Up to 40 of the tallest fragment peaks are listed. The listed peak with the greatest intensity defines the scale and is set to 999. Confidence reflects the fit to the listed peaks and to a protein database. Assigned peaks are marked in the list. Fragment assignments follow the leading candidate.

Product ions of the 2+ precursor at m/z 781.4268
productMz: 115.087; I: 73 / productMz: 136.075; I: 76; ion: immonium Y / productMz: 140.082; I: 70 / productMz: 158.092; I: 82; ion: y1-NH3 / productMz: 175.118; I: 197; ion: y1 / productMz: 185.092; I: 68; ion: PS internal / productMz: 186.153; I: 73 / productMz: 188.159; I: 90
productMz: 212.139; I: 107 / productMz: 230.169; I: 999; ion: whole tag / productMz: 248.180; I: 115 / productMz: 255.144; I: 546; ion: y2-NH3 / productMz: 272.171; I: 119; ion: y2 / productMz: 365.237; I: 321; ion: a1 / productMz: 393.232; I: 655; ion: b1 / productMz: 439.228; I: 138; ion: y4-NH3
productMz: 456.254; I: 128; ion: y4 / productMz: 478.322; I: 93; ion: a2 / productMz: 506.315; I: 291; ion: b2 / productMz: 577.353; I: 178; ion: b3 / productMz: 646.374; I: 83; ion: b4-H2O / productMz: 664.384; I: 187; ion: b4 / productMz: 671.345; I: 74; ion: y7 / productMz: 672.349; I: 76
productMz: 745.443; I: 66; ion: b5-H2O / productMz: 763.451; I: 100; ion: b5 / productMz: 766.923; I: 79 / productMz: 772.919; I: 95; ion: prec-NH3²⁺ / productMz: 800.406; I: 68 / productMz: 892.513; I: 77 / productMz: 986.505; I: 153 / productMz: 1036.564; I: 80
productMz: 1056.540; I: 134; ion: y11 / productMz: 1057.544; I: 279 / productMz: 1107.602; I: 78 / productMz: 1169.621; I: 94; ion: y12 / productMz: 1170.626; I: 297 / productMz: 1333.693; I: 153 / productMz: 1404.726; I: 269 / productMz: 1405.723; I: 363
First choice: [+229.1629]-YIASVQGSAPSPR
Confidence: 99%
Molecular formula: C66[13C]4H113N18[15N]O21
Share of listed intensity explained: 65%
Bond coverage: 9 of 12
Source protein: E3 SUMO-protein ligase RanBP2 (Ranbp2, Q9ERU9)
Position in protein: 11-23

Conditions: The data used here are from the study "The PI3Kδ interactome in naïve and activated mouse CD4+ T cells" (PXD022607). Material from Mus musculus was analysed. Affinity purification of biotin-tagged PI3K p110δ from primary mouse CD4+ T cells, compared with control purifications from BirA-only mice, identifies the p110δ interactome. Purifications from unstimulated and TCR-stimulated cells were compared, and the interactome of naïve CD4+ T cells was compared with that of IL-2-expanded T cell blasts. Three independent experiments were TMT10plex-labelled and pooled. Sample details: material: CD4+ T cell blasts; extract: streptavidin affinity purification; mixed: p110δ-AviTag vs control pull-down, unstimulated vs TCR-stimulated. Enzymatic digestion was performed using trypsin. Run on Q Exactive Plus, fragmented with HCD.